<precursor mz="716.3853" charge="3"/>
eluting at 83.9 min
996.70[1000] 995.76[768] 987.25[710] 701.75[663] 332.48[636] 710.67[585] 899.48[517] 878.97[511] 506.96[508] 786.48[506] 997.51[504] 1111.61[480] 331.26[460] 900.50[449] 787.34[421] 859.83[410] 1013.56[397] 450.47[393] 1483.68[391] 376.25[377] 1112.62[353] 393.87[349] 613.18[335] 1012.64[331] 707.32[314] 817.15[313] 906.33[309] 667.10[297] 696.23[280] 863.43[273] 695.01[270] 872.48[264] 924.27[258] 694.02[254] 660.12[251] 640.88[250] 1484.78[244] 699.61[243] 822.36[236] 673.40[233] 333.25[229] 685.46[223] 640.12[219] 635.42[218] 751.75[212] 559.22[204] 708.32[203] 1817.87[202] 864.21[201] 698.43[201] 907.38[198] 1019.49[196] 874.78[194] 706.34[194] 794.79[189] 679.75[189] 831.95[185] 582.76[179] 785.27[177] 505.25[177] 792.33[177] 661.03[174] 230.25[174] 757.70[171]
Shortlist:
1. [TMT6plex]-AEENLLLVLGSDMSDRR - 99%
Modified residues: a TMT 6/10/11-plex tag on the N-terminus
Elemental formula: C87[13C]4H156N25[15N]O31S
Precursor error: +4.0 ppm
Source protein: Conserved oligomeric Golgi complex subunit 4 (Cog4, Q8R1U1)
Location: 247-263
Taxon: Mus musculus
Precursor neutral mass: 2146.134 Da
Order taken from the database: G10-D15
Fragment annotation: 331.26 y2, 794.79 y14++, 859.83 y15++, 924.27 y16++, 559.22 b3, 673.40 b4, 786.48 b5, 393.87 b5++, 899.48 b6, 1012.64 b7, 506.96 b7++, 1111.61 b8, 613.18 b9++, 987.25 b16++, 1019.49 y9-NH3, 710.67 p-H2O+++, 1112.62 b8 isotope

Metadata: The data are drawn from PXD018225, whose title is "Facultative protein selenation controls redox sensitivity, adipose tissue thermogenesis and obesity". The sample under study is from Mus musculus. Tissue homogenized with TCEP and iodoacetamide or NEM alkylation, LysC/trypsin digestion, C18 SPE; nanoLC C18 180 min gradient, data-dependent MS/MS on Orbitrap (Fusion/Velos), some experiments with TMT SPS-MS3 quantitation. The peptides result from digestion with trypsin. For these measurements the instrument was LTQ Orbitrap Velos and fragmentation was done by CID. Fragment m/z values are accurate only to about 0.5.